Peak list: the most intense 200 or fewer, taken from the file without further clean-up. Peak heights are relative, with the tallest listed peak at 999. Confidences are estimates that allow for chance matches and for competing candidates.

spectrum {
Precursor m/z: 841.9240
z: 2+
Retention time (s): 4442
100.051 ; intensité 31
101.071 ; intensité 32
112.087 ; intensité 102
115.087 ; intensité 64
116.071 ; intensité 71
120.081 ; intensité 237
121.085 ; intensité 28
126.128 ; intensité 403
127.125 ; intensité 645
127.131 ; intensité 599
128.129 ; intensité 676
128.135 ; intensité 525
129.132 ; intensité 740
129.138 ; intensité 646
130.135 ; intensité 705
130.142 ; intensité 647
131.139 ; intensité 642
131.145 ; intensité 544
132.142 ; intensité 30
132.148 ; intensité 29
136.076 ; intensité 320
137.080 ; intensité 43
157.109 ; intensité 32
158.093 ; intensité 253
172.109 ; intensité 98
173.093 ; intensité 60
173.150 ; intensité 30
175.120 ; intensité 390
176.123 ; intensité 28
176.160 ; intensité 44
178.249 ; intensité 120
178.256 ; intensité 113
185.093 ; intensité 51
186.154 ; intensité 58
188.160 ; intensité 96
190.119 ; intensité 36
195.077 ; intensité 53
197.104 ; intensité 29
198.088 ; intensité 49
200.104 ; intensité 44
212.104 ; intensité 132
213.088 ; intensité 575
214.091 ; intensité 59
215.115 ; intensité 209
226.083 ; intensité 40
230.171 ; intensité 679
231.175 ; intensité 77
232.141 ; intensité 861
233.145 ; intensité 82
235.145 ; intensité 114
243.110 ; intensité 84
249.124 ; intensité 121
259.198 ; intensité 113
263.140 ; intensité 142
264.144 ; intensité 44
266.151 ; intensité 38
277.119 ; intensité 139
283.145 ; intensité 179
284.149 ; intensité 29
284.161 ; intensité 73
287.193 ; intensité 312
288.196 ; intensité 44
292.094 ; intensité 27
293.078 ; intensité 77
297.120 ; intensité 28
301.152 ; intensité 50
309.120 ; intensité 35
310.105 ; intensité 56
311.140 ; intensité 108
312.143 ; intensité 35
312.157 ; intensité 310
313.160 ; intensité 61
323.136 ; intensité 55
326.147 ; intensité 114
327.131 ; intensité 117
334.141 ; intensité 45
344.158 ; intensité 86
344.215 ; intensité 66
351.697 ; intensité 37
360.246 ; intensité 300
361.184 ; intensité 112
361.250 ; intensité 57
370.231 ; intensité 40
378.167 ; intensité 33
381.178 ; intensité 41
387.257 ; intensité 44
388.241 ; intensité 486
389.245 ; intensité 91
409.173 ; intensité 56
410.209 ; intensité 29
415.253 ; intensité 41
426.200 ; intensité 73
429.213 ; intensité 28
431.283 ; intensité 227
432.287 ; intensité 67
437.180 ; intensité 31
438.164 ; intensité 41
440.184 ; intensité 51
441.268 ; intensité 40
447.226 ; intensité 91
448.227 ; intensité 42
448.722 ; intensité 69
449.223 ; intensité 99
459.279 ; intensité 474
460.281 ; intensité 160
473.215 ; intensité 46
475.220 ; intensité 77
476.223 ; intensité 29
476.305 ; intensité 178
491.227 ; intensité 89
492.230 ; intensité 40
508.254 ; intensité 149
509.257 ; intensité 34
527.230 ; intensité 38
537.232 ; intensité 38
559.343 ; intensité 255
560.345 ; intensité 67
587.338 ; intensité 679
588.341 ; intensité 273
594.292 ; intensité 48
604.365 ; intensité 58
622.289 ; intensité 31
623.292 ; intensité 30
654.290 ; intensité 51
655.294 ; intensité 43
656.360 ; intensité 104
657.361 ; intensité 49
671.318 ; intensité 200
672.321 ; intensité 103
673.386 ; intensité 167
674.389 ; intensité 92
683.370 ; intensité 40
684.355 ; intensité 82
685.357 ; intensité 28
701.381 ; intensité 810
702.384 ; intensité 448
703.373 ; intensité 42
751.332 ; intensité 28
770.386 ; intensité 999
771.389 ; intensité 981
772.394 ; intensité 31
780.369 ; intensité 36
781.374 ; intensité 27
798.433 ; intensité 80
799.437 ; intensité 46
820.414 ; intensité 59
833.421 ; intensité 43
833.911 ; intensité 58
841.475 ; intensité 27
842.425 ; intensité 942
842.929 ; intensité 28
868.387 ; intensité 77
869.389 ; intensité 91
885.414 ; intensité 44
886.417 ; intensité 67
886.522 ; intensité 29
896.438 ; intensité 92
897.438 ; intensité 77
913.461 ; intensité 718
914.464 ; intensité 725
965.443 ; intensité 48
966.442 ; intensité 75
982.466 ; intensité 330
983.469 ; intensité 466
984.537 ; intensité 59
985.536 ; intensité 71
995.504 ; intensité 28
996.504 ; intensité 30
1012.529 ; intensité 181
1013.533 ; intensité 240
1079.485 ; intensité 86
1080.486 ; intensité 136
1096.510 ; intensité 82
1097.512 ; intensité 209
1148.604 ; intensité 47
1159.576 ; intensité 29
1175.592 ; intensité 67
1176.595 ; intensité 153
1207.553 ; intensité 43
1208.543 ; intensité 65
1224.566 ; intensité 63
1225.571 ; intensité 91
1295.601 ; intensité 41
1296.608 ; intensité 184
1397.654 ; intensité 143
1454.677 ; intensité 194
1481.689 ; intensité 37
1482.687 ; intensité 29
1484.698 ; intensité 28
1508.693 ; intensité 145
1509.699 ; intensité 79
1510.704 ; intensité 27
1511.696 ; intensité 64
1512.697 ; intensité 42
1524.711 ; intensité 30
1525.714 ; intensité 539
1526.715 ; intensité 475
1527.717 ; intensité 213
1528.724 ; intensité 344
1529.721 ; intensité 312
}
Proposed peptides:
1. [TMT6plex]-GTAQNPDVYFQ[Deamidated]GR (confidence 99%)
Precursor error: +4.3 ppm
Explained intensity: 74%
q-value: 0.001
From protein: Pyruvate:ferredoxin oxidoreductase (Dhaf_0054, B8FY18)
Location: 216-228
Observed mass: 1681.833 Da
Order not fixed by the main ion series: none
What each peak is:
175.120  y1
232.141  y2
361.184  y3
508.254  y4
671.318  y5
770.386  y6
885.414  y7
982.466  y8
1096.510  y9
1224.566  y10
1295.601  y11
287.193  b1
388.241  b2
459.279  b3
587.338  b4
701.381  b5
798.433  b6
913.461  b7
1012.529  b8
1175.592  b9
157.109  y1-H2O
158.093  y1-NH3
215.115  y2-NH3
344.158  y3-NH3
491.227  y4-NH3
654.290  y5-NH3
868.387  y7-NH3
965.443  y8-NH3
1079.485  y9-NH3
370.231  b2-H2O
441.268  b3-H2O
683.370  b5-H2O
684.355  b5-NH3
896.438  b7-NH3
995.504  b8-NH3
259.198  a1
360.246  a2
431.283  a3
559.343  a4
673.386  a5
984.537  a8
172.109  int(AQ-CO)
173.093  int(TA)
185.093  int(PD-CO)
200.104  int(AQ)
212.104  int(NP)
213.088  int(PD)
235.145  int(VY-CO)
243.110  int(QN)
249.124  int(FQ[Deamidated]-CO)
263.140  int(VY)
277.119  int(FQ[Deamidated])
283.145  int(YF-CO)
301.152  int(TAQ)
311.140  int(YF)
312.157  int(PDV)
327.131  int(NPD)
334.141  int(FQ[Deamidated]G)
378.167  int(DVY)
410.209  int(VYF)
426.200  int(NPDV)
440.184  int(YFQ[Deamidated])
475.220  int(PDVY)
622.289  int(PDVYF)
751.332  int(PDVYFQ[Deamidated])
101.071  imm(Q)
112.087  imm(R-NH3)
120.081  imm(F)
136.076  imm(Y)
230.171  whole tag
126.128  reporter ion
127.125  reporter ion
127.131  reporter ion
128.129  reporter ion
128.135  reporter ion
129.132  reporter ion
129.138  reporter ion
130.135  reporter ion
130.142  reporter ion
131.139  reporter ion
131.145  reporter ion
121.085  imm(F)+i
132.142  reporter ion+i
132.148  reporter ion+i
137.080  imm(Y)+i
176.123  y1+i
214.091  int(PD)+i
231.175  whole tag+i
233.145  y2+i
264.144  int(VY)+i
284.149  int(YF-CO)+i
288.196  b1+i
312.143  int(YF)+i
313.160  int(PDV)+i
361.250  a2+i
389.245  b2+i
432.287  a3+i
460.281  b3+i
476.223  int(PDVY)+i
492.230  y4-NH3+i
509.257  y4+i
560.345  a4+i
588.341  b4+i
655.294  y5-NH3+i
672.321  y5+i
674.389  a5+i
685.357  b5-NH3+i
702.384  b5+i
771.389  y6+i
772.394  y6+2i
799.437  b6+i
897.438  b7-NH3+i
914.464  b7+i
985.536  a8+i
996.504  b8-NH3+i
1225.571  y10+i

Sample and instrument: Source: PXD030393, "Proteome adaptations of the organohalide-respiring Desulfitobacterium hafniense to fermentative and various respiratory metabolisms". The sample was prepared from Desulfitobacterium hafniense DCB-2. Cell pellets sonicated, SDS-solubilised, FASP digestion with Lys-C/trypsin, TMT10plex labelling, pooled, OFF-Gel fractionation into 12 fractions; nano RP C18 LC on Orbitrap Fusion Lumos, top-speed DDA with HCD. Proteins were cut into peptides with trypsin. Tandem mass spectra were obtained on Orbitrap Fusion Lumos by means of HCD fragmentation.